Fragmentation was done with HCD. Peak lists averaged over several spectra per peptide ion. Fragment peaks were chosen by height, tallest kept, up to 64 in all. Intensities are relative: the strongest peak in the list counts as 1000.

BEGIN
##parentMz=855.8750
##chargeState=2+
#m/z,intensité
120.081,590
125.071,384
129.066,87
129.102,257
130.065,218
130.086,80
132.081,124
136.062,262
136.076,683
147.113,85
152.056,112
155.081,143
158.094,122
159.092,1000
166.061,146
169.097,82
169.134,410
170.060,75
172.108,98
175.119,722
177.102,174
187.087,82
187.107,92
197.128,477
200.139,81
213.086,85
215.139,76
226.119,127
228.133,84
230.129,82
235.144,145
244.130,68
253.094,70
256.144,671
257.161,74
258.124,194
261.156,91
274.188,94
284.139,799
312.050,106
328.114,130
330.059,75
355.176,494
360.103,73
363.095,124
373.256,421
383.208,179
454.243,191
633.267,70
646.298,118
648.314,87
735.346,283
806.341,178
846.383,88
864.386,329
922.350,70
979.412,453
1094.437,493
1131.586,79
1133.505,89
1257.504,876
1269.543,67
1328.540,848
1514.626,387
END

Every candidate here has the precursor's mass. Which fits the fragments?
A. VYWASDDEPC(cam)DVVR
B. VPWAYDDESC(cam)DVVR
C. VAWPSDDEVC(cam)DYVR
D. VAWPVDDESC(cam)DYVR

Select B (VPWAYDDESC(cam)DVVR). Matched b and y ions by option: 5 for A, 15 for B, 5 for C and 5 for D.

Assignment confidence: 99%
Fragment annotation:
136.076 imm. Y
158.094 y1-NH3
159.092 imm. W
169.134 a2
175.119 y1
197.128 b2
230.129 internal-WA-CO
256.144 internal-PW-CO
257.161 y2-NH3
258.124 internal-WA
274.188 y2
284.139 internal-PW
355.176 internal-PWA
360.103 internal-DDE
363.095 internal-SC(cam)D
373.256 y3
383.208 b3
454.243 b4
633.267 internal-PWAYD
648.314 y5
735.346 y6
806.341 y13++
846.383 y7-H2O
864.386 y7
979.412 y8
1094.437 y9
1257.504 y10
1328.540 y11
1514.626 y12